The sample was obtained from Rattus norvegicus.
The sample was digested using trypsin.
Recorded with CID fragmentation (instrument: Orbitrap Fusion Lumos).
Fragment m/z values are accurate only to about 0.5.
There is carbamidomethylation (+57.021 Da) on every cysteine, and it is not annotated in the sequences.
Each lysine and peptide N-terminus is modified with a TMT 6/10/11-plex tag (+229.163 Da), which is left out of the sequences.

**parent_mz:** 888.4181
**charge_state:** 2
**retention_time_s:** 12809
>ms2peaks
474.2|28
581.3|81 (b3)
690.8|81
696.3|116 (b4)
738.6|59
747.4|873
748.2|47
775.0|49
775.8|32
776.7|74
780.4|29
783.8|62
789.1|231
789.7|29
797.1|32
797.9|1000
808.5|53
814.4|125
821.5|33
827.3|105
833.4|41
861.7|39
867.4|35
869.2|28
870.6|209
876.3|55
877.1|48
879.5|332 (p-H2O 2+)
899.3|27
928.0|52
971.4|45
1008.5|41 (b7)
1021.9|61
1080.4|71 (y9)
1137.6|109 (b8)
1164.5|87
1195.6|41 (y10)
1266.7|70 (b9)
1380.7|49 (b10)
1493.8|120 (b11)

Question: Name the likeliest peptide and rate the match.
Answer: GFFDPNTEENLTY
ID confidence: very high, 99%

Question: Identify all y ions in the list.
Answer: y9 and y10.

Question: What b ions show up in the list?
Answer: b3, b4, b7, b8, b9, b10 and b11.

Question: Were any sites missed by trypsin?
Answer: No site was missed.

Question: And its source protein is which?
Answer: Desmoplakin (Dsp, F1LMV6), residues 2421 to 2433 (not unique: other genes encoding it, 1).